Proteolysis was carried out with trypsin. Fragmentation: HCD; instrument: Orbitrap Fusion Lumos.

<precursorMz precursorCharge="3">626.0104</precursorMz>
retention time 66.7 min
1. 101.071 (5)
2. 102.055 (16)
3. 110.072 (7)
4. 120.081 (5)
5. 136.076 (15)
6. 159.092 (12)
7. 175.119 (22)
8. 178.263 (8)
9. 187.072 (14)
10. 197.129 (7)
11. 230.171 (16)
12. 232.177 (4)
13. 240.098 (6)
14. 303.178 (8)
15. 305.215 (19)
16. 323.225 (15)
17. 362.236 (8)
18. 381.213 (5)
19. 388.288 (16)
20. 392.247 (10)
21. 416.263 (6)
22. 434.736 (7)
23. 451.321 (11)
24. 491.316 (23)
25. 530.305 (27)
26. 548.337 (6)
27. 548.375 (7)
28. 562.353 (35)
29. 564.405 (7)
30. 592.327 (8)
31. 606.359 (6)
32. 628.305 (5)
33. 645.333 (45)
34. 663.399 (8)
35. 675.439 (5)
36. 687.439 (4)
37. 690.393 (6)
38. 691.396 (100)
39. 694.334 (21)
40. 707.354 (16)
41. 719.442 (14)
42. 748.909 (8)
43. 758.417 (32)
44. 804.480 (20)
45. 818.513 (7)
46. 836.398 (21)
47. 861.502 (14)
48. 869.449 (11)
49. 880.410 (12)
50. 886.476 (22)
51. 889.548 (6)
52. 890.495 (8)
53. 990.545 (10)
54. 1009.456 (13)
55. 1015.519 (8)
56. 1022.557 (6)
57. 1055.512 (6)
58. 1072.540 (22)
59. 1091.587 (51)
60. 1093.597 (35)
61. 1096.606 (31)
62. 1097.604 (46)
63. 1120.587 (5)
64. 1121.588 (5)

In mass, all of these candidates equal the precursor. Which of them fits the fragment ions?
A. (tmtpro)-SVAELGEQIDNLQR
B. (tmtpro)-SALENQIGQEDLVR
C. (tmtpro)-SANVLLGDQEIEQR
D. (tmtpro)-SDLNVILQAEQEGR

A; (tmtpro)-SVAELGEQIDNLQR. Matches (b and y ions) = 16 for A, 2 for B, 3 for C and 2 for D.

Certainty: confident, 99%
Marked peaks: 101.07 Q immonium | 102.06 E immonium | 175.12 y1 | 187.07 int(GE) | 303.18 y2 | 305.22 intact tag | 392.25 b1 | 416.26 y3 | 434.74 y7-H2O++ | 491.32 b2 | 530.31 y4 | 562.35 b3 | 628.31 y5-NH3 | 645.33 y5 | 663.40 a4 | 691.40 b4 | 758.42 y6 | 804.48 b5 | 861.50 b6 | 869.45 y7-NH3 | 886.48 y7 | 990.55 b7 | 1015.52 y8 | 1055.51 y9-NH3 | 1072.54 y9